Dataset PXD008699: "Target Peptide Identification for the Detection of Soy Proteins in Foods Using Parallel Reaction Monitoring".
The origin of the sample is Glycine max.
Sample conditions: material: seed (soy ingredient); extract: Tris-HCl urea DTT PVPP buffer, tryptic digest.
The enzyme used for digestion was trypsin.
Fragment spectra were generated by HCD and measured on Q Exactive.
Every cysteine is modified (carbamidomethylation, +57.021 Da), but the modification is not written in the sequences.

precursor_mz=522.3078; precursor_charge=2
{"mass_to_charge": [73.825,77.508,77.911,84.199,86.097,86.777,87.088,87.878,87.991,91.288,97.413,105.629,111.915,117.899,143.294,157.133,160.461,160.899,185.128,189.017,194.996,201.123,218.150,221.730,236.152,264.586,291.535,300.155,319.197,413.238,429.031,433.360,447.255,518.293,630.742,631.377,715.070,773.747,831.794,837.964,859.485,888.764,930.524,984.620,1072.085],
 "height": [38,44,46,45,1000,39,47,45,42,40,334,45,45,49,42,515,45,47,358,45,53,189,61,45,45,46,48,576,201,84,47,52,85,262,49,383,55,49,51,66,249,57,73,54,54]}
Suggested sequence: LADILAGATAK
Estimated probability: 0.99
Next best: nothing close
Modifications: none; Elemental formula: C46H82N12O15; Share of listed intensity explained: 69%; Cleavages seen: 8 of 10
Labelled peaks:
218.15  y2
319.20  y3
447.26  y5
518.29  y6
631.38  y7
859.49  y9
930.52  y10
185.13  b2
300.16  b3
413.24  b4
201.12  y2-NH3
157.13  a2
86.10  Imm-L/I